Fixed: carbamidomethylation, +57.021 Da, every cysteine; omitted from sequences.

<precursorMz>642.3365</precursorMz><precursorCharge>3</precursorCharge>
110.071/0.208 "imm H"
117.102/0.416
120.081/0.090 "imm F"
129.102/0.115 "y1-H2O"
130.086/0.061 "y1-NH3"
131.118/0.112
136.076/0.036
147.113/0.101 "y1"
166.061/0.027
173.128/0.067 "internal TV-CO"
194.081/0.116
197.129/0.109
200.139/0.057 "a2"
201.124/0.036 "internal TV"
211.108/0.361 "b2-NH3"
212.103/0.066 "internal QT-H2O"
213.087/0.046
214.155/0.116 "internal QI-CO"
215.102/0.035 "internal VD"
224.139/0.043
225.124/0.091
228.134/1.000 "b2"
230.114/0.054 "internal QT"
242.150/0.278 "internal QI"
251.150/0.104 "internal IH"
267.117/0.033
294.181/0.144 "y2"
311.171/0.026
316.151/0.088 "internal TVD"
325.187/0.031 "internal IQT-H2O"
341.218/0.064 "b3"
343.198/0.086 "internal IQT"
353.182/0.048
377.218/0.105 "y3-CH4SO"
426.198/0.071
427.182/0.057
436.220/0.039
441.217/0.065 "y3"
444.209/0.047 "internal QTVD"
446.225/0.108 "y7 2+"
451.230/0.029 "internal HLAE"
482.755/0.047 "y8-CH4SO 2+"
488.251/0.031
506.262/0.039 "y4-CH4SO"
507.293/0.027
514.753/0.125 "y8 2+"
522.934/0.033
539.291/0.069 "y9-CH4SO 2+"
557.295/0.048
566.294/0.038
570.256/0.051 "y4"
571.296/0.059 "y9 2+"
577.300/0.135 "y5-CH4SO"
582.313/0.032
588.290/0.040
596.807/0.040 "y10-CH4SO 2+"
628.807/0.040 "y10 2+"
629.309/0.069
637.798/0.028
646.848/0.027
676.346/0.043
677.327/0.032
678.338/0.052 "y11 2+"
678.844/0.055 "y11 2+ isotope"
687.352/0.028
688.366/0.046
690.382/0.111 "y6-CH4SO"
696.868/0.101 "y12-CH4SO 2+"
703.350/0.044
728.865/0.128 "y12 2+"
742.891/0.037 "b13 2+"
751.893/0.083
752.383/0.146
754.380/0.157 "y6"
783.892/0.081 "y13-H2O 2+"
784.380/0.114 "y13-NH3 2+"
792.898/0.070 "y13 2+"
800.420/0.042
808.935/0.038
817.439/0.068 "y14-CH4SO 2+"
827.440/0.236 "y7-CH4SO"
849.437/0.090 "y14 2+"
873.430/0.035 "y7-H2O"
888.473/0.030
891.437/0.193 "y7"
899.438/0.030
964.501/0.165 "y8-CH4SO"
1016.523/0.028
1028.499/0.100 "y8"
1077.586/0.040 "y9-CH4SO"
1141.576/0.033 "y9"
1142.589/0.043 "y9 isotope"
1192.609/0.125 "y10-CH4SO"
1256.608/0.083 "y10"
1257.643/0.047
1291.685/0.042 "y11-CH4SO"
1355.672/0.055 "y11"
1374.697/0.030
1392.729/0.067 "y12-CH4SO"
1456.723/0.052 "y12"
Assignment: VQIQTVDIHHLAEM[Oxidation]FK (0.99)
Elemental formula: C86H137N23O25S | Explained intensity: 74% | Bond coverage: 13 of 15 | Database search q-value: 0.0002 | Observed mass: 1923.988 Da | Stretches of unproven order: V1-Q2, L11-A12

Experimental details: Cleaved with trypsin. Which instrument? Q Exactive.